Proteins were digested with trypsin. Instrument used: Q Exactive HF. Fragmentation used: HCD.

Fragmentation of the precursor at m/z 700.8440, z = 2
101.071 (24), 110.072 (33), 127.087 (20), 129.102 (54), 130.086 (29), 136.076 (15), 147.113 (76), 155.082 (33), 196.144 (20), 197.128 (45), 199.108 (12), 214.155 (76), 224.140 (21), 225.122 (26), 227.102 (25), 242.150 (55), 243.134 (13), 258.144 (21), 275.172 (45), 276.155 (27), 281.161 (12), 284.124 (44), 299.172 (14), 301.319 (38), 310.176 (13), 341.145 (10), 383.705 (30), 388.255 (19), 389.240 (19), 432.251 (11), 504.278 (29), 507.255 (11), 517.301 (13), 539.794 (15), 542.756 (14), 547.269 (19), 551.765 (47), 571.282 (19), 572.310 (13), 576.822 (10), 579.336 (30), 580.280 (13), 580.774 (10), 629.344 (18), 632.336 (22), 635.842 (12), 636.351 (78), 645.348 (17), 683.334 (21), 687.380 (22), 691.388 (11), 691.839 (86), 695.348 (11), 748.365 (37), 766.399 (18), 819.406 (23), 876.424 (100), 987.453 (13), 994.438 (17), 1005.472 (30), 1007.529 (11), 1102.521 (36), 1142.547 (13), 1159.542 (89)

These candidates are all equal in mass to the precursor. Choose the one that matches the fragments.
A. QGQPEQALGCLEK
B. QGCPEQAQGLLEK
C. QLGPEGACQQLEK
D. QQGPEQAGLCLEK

Answer: C (QLGPEGACQQLEK). Ion matches (b and y): 3 for A, 3 for B, 14 for C and 3 for D.

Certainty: 99%
Peaks accounted for:
101.071  a1
127.087  int(GP-28)
129.102  y1-18
130.086  y1-17
147.113  y1
155.082  int(GP)
199.108  int(PE-28)
214.155  a2
224.140  b2-18
225.122  b2-17
227.102  int(PE)
242.150  b2
243.134  int(LE)
258.144  y2-18
276.155  y2
281.161  b3-18
284.124  int(GPE)
299.172  b3
341.145  int(GPEG)
389.240  y3
507.255  b5-18
517.301  y4
542.756  y10-18^2
551.765  y10^2
580.280  y11^2
691.839  p-18^2
748.365  y6
819.406  y7
876.424  y8
987.453  y9-18
994.438  b10-18
1005.472  y9
1102.521  y10
1159.542  y11